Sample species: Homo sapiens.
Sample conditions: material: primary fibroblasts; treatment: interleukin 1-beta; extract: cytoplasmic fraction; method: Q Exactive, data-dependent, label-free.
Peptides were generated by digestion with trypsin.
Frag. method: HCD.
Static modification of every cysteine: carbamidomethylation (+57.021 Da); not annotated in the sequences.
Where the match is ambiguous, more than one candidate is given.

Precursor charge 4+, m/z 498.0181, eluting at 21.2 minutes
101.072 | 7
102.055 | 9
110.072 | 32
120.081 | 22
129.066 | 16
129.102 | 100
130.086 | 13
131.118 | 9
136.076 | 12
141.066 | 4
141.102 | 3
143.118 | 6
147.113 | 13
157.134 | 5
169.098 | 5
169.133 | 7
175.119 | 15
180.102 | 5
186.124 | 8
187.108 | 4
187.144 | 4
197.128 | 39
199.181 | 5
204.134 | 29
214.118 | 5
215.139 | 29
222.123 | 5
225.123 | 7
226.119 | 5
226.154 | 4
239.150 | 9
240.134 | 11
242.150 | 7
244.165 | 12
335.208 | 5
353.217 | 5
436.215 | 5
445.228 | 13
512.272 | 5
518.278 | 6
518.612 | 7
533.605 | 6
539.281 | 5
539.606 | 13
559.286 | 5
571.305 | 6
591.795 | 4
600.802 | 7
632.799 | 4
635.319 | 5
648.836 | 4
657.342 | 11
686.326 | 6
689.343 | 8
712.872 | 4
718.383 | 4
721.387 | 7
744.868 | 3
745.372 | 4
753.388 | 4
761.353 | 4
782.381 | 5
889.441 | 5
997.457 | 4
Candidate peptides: {"EIIQKLM(+15.99)LDGDRNKDGK": "90%"}
Modified residues: oxidation on M7; Formula: C83H145N25O29S; Precursor mass error: +3.6 ppm; From protein: Plastin-3 (PLS3, P13797); Residues whose order the peaks leave open: E1-Q4, L8-D9, G10-D15
What each peak is: 101.072 = Imm-Q, 102.055 = a1, 129.102 = y1-H2O, 130.086 = y1-NH3, 147.113 = y1, 186.124 = y2-H2O, 187.108 = y2-NH3, 204.134 = y2, 215.139 = a2, 225.123 = b2-H2O, 445.228 = y8^2, 559.286 = y10^2, 600.802 = y11-CH4SO^2, 632.799 = y11^2, 657.342 = y12-CH4SO^2, 689.343 = y12^2, 721.387 = y13-CH4SO^2, 753.388 = y13^2, 889.441 = y8